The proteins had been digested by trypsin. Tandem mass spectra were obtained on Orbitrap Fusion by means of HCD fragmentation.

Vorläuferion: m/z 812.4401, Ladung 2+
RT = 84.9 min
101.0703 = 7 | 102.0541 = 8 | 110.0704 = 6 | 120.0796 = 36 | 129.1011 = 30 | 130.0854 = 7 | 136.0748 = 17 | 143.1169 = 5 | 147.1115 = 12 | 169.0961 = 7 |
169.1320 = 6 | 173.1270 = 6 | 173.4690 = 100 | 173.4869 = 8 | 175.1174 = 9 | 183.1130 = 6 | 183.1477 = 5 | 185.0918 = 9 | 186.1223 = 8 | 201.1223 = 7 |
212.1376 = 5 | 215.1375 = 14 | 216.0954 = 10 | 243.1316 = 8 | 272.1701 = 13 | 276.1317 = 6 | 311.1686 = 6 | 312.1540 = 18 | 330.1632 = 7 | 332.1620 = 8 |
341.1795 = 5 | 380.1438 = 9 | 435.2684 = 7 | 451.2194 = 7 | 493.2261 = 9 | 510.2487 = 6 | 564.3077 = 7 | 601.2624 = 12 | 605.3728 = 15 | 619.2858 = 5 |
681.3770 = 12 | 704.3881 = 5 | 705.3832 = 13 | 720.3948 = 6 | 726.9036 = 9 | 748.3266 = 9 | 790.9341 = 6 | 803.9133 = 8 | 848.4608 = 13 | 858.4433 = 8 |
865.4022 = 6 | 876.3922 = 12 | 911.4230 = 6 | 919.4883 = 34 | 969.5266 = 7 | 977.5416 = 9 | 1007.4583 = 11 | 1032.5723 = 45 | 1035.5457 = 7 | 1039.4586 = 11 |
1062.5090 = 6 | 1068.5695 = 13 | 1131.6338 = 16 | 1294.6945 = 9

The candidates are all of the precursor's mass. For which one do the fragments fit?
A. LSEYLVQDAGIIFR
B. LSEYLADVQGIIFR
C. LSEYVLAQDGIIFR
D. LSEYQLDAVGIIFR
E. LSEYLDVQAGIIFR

It's C: LSEYVLAQDGIIFR. b and y ions matched in the spectrum: 10 for A, 8 for B, 13 for C, 8 for D and 8 for E.

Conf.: confident
Identified fragments:
- y1, 175.1174
- y3, 435.2684
- y5, 605.3728
- y6, 720.3948
- y7, 848.4608
- y8, 919.4883
- y9, 1032.5723
- y10, 1131.6338
- y11, 1294.6945
- b2, 201.1223
- b3, 330.1632
- b4, 493.2261
- b6, 705.3832
- b2-H2O, 183.1130
- b3-H2O, 312.1540
- a2, 173.1270
- precursor-NH3 2+, 803.9133
- SEY internal, 380.1438
- immonium Q, 101.0703
- immonium E, 102.0541
- immonium F, 120.0796
- immonium Y, 136.0748